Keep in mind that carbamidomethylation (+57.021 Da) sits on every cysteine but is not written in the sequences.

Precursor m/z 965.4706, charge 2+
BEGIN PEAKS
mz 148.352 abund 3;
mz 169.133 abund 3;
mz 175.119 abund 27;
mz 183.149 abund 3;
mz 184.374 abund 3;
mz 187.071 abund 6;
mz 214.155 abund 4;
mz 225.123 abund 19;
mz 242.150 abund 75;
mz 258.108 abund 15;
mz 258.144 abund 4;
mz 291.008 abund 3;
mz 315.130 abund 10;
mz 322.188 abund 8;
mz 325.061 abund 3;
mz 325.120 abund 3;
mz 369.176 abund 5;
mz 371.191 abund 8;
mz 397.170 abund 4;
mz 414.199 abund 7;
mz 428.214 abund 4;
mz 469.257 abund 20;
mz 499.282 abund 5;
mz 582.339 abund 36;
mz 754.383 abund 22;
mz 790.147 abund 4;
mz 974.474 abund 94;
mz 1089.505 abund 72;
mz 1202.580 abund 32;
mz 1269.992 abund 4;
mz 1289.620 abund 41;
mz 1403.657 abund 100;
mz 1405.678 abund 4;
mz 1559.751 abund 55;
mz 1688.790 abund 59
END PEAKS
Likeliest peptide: IQEGVNSLDGYGDIFFR
Est. probability: 0.99
Elemental formula: C87H128N22O28 | Calculated mass: 1928.9268 Da | Precursor error: -0.1 ppm | Bonds covered: 13 of 16 | Precursor neutral mass: 1928.927 Da
Marked peaks:
BEGIN PEAKS
mz 148.352 abund 3 = ?;
mz 169.133 abund 3 = ?;
mz 175.119 abund 27 = y1;
mz 183.149 abund 3 = ?;
mz 184.374 abund 3 = ?;
mz 187.071 abund 6 = internal-EG;
mz 214.155 abund 4 = a2;
mz 225.123 abund 19 = b2-NH3;
mz 242.150 abund 75 = b2;
mz 258.108 abund 15 = internal-QE;
mz 258.144 abund 4 = ?;
mz 291.008 abund 3 = ?;
mz 315.130 abund 10 = internal-QEG;
mz 322.188 abund 8 = y2;
mz 325.061 abund 3 = ?;
mz 325.120 abund 3 = ?;
mz 369.176 abund 5 = ?;
mz 371.191 abund 8 = b3;
mz 397.170 abund 4 = ?;
mz 414.199 abund 7 = internal-QEGV;
mz 428.214 abund 4 = b4;
mz 469.257 abund 20 = y3;
mz 499.282 abund 5 = ?;
mz 582.339 abund 36 = y4;
mz 754.383 abund 22 = y6;
mz 790.147 abund 4 = ?;
mz 974.474 abund 94 = y8;
mz 1089.505 abund 72 = y9;
mz 1202.580 abund 32 = y10;
mz 1269.992 abund 4 = ?;
mz 1289.620 abund 41 = y11;
mz 1403.657 abund 100 = y12;
mz 1405.678 abund 4 = ?;
mz 1559.751 abund 55 = y14;
mz 1688.790 abund 59 = y15
END PEAKS

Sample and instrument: The specimen is from Nitrososphaera viennensis EN76. For digestion, trypsin was used. Instrument | Q Exactive Plus. Fragment peaks have been charge-reduced to 1+ wherever their charge could be determined.